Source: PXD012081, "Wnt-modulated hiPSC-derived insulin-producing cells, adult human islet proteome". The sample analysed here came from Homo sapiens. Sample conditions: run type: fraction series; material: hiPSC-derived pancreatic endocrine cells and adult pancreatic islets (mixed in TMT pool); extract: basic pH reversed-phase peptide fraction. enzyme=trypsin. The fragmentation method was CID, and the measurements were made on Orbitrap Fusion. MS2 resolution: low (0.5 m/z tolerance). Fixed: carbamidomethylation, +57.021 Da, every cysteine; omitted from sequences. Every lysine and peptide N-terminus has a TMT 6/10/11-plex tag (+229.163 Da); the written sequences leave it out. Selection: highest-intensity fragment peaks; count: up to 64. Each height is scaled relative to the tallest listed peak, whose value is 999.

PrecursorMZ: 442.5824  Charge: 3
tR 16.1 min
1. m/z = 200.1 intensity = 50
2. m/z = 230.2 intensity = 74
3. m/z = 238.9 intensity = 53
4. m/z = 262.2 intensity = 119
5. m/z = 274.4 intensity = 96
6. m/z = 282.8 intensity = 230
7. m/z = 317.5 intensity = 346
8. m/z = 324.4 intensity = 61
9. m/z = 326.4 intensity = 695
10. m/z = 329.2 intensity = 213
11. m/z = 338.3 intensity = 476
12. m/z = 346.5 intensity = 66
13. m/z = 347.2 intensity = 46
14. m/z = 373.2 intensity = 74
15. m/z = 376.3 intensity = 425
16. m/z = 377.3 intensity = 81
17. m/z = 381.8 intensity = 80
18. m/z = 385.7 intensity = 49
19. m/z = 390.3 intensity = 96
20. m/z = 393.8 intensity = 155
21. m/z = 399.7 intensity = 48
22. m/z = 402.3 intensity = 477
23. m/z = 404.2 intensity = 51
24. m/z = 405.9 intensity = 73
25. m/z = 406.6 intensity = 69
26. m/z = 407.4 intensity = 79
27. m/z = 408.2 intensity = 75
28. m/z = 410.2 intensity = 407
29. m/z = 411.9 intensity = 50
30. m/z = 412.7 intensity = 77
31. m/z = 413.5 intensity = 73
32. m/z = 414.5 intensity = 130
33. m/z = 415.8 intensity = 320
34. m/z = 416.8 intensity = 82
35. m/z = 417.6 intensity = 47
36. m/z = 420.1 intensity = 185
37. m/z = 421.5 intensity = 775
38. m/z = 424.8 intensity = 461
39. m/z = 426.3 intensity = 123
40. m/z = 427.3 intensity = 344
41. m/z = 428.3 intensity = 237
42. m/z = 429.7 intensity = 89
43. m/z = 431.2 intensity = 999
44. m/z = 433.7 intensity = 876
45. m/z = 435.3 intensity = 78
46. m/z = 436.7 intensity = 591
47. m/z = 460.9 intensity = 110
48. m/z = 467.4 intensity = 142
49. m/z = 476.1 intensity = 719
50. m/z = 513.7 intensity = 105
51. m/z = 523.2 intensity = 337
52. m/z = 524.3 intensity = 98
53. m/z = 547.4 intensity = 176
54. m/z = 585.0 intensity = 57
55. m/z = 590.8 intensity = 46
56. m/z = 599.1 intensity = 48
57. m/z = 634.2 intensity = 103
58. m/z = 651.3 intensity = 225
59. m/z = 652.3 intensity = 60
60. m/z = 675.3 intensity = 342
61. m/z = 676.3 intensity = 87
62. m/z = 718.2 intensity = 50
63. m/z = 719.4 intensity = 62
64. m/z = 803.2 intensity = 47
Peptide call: VM[+15.9949]AQQM[+15.9949]K (confidence 99%)
Modifications: oxidation on M2 and oxidation on M6; Elemental formula: C50[13C]8H102N12[15N]2O16S2; Calculated monoisotopic mass: 1324.7249 Da; Error: +0.4 ppm; Explained intensity: 41%; Bond coverage: 5 of 6; Source protein: Inactive phospholipase C-like protein 1 (PLCL1, Q15111); Location: 502-508; Taxon: Homo sapiens; Order not shown by the fragments: M2-A3
Peak labels:
ion	m/z
y(1)	376.3
y(2)	523.2
y(2) 2+	262.2
y(3)	651.3
y(3) 2+	326.4
y(4) 2+	390.3
b(1)	329.2
b(3)	547.4
b(4)	675.3
b(4) 2+	338.3
b(5) 2+	402.3
y(3)-NH3	634.2
b(2) or b(6) 2+	476.1
p-H2O 3+	436.7
y(1) 13C	377.3
y(2) 13C	524.3
y(3) 13C	652.3
b(4) 13C	676.3